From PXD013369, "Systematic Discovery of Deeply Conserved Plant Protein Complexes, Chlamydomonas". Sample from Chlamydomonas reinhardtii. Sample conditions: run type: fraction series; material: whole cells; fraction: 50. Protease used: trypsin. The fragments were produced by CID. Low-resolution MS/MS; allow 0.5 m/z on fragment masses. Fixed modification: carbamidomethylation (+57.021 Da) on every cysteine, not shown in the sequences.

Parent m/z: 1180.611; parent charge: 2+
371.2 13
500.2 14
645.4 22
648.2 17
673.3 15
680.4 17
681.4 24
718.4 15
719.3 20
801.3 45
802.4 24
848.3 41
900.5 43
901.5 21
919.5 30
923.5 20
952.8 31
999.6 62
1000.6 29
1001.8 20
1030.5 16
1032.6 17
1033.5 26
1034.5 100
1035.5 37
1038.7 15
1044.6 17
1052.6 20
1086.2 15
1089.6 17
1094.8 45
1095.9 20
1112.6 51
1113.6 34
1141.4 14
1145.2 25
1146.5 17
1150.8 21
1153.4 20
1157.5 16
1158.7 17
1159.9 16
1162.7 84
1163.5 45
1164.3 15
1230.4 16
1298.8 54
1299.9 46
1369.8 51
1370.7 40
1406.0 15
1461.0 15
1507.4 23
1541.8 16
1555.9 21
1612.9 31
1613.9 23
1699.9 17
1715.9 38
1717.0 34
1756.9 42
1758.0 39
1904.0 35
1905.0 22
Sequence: ATGAGVFGSGWAWLVVRPQESGK
ID confidence: 0.99
Modifications: none | Molecular formula: C108H162N30O30 | Cleavages seen: 15 of 22 | Observed mass: 2359.207 Da | Order not shown by the fragments: G3-A4, G5-V6, P18-K23
Fragment ions: 645.4: y6, 801.3: y7, 802.4: y7 M+1, 900.5: y8, 901.5: y8 M+1, 952.8: y17++, 999.6: y9, 1000.6: y9 M+1, 1030.5: y19++, 1044.6: b12-H2O, 1094.8: y21++, 1112.6: y10, 1113.6: y10 M+1, 1145.2: y22++, 1298.8: y11, 1299.9: y11 M+1, 1369.8: y12, 1370.7: y12 M+1, 1541.8: b16-H2O, 1555.9: y13, 1612.9: y14, 1613.9: y14 M+1, 1699.9: y15, 1715.9: b17, 1717.0: b17 M+1, 1756.9: y16, 1758.0: y16 M+1, 1904.0: y17, 1905.0: y17 M+1